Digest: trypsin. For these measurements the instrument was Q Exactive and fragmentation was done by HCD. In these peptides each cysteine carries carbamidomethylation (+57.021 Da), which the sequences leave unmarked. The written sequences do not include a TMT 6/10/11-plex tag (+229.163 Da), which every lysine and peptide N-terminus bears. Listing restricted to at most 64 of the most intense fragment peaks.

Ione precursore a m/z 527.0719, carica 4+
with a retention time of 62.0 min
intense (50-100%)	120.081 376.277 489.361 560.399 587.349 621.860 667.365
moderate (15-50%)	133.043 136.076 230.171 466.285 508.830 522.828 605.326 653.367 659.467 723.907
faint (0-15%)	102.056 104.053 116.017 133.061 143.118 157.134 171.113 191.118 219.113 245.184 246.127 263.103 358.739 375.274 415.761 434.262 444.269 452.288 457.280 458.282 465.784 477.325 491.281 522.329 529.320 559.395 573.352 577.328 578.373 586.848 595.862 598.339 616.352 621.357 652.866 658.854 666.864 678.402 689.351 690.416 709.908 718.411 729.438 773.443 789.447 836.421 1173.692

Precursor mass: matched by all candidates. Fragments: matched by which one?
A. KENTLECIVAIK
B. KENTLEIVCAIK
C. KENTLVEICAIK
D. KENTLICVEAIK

Candidate A.

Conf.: near certain, 99%
Fragment annotation: 102.056 immonium E, 133.043 immonium C(cam), 143.118 internal VA-CO, 171.113 internal VA, 230.171 whole tag, 245.184 y2++, 358.739 b2++, 376.277 y1, 415.761 b3++, 457.280 b4-H2O++, 458.282 y6-NH3++, 466.285 b4++, 489.361 y2, 522.828 b5++, 560.399 y3, 587.349 b6++, 658.854 b7-NH3++, 659.467 y4, 667.365 b7++, 723.907 b8++, 773.443 b9++, 1173.692 b6